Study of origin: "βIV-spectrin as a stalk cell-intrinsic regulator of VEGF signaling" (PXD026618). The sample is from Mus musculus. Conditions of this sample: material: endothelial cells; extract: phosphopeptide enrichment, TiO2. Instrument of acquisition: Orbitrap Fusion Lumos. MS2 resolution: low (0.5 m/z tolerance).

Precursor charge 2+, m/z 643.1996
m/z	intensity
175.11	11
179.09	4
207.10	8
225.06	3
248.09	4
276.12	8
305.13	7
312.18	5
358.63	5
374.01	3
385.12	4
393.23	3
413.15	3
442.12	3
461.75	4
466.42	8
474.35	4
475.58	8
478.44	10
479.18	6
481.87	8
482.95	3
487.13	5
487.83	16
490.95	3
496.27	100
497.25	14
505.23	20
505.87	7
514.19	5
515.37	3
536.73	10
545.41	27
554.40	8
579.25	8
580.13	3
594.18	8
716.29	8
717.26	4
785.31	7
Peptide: S(ph)HS(ph)HT(ph)PSHR
Reliability: 0.90
Other contenders: S(ph)HS(ph)HTPS(ph)HR (confidence 0.05)
Positional isomers that this scan does not fully resolve.
Chemical formula: C42H67N18O23P3
Monoisotopic mass: 1284.3839 Da
Precursor error: +0.6 ppm
Taxon: Mus musculus
Order not fixed by the main ion series: S1-H2, S3-T5, P6-S7
Fragment annotation for the first candidate:
175.11	11	y1
179.09	4	none
207.10	8	b2-H3PO4
225.06	3	none
248.09	4	none
276.12	8	none
305.13	7	b2
312.18	5	y2
358.63	5	none
374.01	3	b3-H3PO4
385.12	4	none
393.23	3	none
413.15	3	none
442.12	3	none
461.75	4	none
466.42	8	none
474.35	4	none
475.58	8	none
478.44	10	none
479.18	6	none
481.87	8	none
482.95	3	none
487.13	5	none
487.83	16	b7 2+
490.95	3	none
496.27	100	y4
497.25	14	y4 M+1
505.23	20	none
505.87	7	none
514.19	5	none
515.37	3	none
536.73	10	none
545.41	27	none
554.40	8	none
579.25	8	y5-H3PO4
580.13	3	y5-H3PO4 M+1
594.18	8	precursor-H3PO4 2+
716.29	8	y6-H3PO4
717.26	4	y6-H3PO4 M+1
785.31	7	none